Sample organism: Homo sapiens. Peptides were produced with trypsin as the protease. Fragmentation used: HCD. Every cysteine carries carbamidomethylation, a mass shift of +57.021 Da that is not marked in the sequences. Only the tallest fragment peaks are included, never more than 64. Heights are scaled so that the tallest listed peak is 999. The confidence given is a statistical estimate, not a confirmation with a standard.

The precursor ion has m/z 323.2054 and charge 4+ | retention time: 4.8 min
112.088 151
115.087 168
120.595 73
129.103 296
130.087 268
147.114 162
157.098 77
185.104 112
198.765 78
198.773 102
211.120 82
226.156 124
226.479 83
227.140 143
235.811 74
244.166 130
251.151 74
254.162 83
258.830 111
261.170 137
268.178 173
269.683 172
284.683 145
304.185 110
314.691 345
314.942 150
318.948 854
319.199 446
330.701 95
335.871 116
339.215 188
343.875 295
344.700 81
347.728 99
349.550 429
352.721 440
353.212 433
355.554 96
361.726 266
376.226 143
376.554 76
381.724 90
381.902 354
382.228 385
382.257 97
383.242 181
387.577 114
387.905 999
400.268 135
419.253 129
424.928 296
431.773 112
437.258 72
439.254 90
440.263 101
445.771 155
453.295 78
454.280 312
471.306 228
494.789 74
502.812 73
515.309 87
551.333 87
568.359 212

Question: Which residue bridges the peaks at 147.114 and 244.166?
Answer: Measured gap 97.052 versus residue mass 97.053: a match to proline (P).

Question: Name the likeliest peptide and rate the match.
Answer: KRPRPSPARPK
Estimated confidence: 0.99
Other contenders: -

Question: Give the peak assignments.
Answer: 112.088: imm R-17 | 129.103: y1-18 | 130.087: y1-17 | 147.114: y1 | 226.156: y2-18 | 227.140: y2-17 | 244.166: y2 | 254.162: internal-RP | 261.170: b4-17(2+) | 268.178: b2-17 | 269.683: b4(2+) | 284.683: y5(2+) | 318.948: parent-17(4+) | 319.199: parent-17(4+)+i | 335.871: y9(3+) | 349.550: b9(3+) | 352.721: b6-18(2+) | 353.212: b6-17(2+) | 361.726: b6(2+) | 381.902: b10(3+) | 382.257: b3 | 383.242: y3-17 | 387.905: y10(3+) | 400.268: y3 | 437.258: b8-17(2+) | 445.771: b8(2+) | 453.295: y4-18 | 454.280: y4-17 | 471.306: y4 | 494.789: y9-17(2+) | 515.309: b9-17(2+) | 551.333: y5-17 | 568.359: y5